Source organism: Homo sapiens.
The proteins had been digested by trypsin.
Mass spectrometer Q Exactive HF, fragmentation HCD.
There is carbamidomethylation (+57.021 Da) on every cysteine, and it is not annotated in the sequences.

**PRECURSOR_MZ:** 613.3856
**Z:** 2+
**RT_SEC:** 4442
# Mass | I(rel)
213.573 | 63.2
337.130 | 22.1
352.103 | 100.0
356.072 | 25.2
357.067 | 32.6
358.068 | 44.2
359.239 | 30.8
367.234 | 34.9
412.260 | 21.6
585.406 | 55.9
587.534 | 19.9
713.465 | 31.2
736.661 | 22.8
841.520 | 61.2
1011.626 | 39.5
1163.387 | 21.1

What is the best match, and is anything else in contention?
{"LTK(ac)QQLILAR": 0.99}

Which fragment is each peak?
m/z 359.24: y3
m/z 367.23: b3-H2O
m/z 585.41: y5
m/z 713.47: y6
m/z 841.52: y7
m/z 1011.63: y8